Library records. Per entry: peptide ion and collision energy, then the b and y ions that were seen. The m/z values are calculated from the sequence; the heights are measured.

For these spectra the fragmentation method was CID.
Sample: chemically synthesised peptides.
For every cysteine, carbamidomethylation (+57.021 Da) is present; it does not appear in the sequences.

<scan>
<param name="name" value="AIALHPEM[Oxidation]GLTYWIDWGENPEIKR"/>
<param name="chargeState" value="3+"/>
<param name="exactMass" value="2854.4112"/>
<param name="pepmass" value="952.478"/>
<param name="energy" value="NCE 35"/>
<mz>321.700 378.722 416.298 443.243 471.754 506.309 545.341 564.793 575.800 622.307 642.393 657.332 678.849 732.404 750.371 756.436 771.889 806.913 853.420 864.427 879.439 885.479 903.944 936.461 942.500 985.977 988.997 1049.545 1050.498 1062.515 1107.520 1127.036 1128.580 1150.593 1156.046 1175.562 1220.568 1243.607 1277.110 1300.634 1313.656 1336.152 1341.157 1356.691 1499.735 1542.770 1612.819 1727.846</mz>
<intensity>2 1 3 1 1 11 2 14 2 5 12 1 2 3 7 10 4 3 5 4 7 10 6 7 24 2 2 5 3 5 3 2 17 4 2 100 2 26 2 3 10 1 2 7 3 2 2 4</intensity>
<assignment>"y5++" "y6++" "y3" "y7++" "y8++" "b5" "y4" "y9++" "b11++" "y10++" "y5" "b12++" "y11++" "b7" "b13++" "y6" "y12++" "b14++" "y13++" "b15++" "b8" "y7" "y14++" "b9" "y8" "b17++" "y16++" "b10" "b18++" "y17++" "b19++" "y18++" "y9" "b11" "b20++" "y19++" "b21++" "y10" "b22++" "y21++" "b12" "y22++" "b23++" "y11" "b13" "y12" "b14" "b15"</assignment>
</scan>

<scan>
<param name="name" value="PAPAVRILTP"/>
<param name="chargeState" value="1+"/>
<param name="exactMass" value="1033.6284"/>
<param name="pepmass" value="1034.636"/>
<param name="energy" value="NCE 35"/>
<mz>436.255 592.357 599.388 698.456 705.441 769.493 818.525 866.546 919.572 937.583</mz>
<intensity>1 12 2 2 5 2 11 5 43 100</intensity>
<assignment>"b5" "b6" "y5" "y6" "b7" "y7" "b8" "y8" "b9" "y9"</assignment>
</scan>

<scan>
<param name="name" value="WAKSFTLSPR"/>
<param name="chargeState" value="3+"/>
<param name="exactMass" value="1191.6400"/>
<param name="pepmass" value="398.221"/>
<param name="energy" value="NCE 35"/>
<mz>180.106 236.648 258.124 272.172 287.171 310.663 359.204 360.706 386.219 417.729 461.245 468.269 472.288 473.251 503.788 509.771 573.336 620.319 721.367</mz>
<intensity>2 14 5 24 10 10 76 29 100 17 26 14 43 12 38 10 5 7 14</intensity>
<assignment>"y3++" "y4++" "b2" "y2" "y5++" "b5++" "y3" "y6++" "b3" "b7++" "b8++" "y8++" "y4" "b4" "y9++" "b9++" "y5" "b5" "b6"</assignment>
</scan>

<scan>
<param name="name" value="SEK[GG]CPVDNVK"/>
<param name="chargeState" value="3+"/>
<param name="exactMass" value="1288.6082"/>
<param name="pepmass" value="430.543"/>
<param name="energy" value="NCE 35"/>
<mz>147.113 217.082 230.114 287.663 310.129 336.190 358.655 360.224 408.189 416.205 459.220 465.703 475.251 522.724 537.274 572.259 574.320 601.795 619.250 671.372</mz>
<intensity>1 12 2 3 38 100 6 3 35 14 6 2 55 2 63 2 9 6 24 52</intensity>
<assignment>"y1" "b2" "b3++" "y5++" "b4++" "y6++" "b5++" "y3" "b6++" "y7++" "b3" "b7++" "y4" "b8++" "y8++" "b9++" "y5" "y9++" "b4" "y6"</assignment>
</scan>

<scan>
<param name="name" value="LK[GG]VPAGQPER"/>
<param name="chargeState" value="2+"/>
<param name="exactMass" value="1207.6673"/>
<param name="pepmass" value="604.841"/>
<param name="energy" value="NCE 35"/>
<mz>356.229 401.214 427.230 455.298 529.273 548.299 552.350 586.294 623.388 657.331 754.384 808.468 853.453</mz>
<intensity>15 12 3 59 4 8 2 7 3 2 100 9 41</intensity>
<assignment>"b2" "y3" "y8++" "b3" "y4" "y9++" "b4" "y5" "b5" "y6" "y7" "b7" "y8"</assignment>
</scan>

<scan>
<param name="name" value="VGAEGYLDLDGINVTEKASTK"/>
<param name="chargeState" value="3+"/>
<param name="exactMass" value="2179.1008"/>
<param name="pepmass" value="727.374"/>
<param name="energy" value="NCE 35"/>
<mz>228.134 357.177 489.267 534.325 574.320 577.262 631.833 663.367 688.375 690.346 745.888 764.415 802.430 805.373 883.962 912.473 918.457 966.981 977.526 1012.513 1033.484 1041.023 1090.505 1147.632</mz>
<intensity>2 4 2 2 6 4 5 4 7 7 24 4 44 2 28 100 2 1 45 30 2 52 1 3</intensity>
<assignment>"b3" "b4" "y9++" "y5" "y11++" "b6" "y12++" "y6" "y13++" "b7" "y14++" "y7" "y15++" "b8" "y16++" "y17++" "b9" "b19++" "y9" "y19++" "b10" "y20++" "b11" "y11"</assignment>
</scan>

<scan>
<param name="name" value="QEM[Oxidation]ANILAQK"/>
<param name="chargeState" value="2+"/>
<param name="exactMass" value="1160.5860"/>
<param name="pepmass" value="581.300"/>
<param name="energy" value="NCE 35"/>
<mz>258.108 275.171 346.208 452.750 459.293 517.271 572.377 686.420 703.308 757.457 816.392 904.492 1015.488</mz>
<intensity>2 4 16 3 20 2 100 27 2 7 1 4 2</intensity>
<assignment>"b2" "y2" "y3" "y8++" "y4" "y9++" "y5" "y6" "b6" "y7" "b7" "y8" "b9"</assignment>
</scan>